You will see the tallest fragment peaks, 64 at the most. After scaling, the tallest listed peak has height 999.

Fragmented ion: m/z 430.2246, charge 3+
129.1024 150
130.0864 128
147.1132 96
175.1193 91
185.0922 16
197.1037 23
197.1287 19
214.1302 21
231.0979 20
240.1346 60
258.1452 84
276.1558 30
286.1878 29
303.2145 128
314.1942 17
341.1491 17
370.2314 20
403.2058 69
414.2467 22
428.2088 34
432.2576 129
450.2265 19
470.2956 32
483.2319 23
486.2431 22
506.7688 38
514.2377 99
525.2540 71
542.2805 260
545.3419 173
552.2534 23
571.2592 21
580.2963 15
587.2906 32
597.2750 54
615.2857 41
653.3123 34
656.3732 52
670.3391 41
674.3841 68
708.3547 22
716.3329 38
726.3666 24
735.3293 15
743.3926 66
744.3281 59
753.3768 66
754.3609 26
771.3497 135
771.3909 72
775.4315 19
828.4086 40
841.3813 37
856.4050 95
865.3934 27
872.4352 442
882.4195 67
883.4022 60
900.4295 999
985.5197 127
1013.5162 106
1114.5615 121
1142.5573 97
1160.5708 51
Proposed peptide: GRGDQTEIEKR
ID confidence: strong
Other candidates: none in contention
Chemical formula: C51H89N19O20
Matched intensity: 21%
Residues the ladder does not order: G1-R2, G3-Q5
Peak labels: y1 at 175.1193, y2 at 303.2145, y3 at 432.2576, y4 at 545.3419, y5 at 674.3841, y6 at 775.4315, b2 at 214.1302, b5 at 514.2377, b6 at 615.2857, b7 at 744.3281, y2-NH3 at 286.1878, y3-H2O at 414.2467, y5-H2O at 656.3732, b2-NH3 at 197.1037, b6-H2O at 597.2750, a5 at 486.2431, a6 at 587.2906, a7 at 716.3329

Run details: The sample originates from Caenorhabditis elegans. Sample conditions: strain: syp-4::ha(ie29); gfp::cosa-1(meIs8); genotype: HA-tagged SYP-4, GFP-tagged COSA-1; material: meiotic nuclei from germline; time: young adult (48 hours after L1); medium: peptone-enriched nematode growth medium with E. coli OP50; treatment: bait: anti-HA antibody (SYP-4::HA); extract: anti-HA immunoprecipitation, in-gel digestion. The protein sample was treated with chymotrypsin for digestion.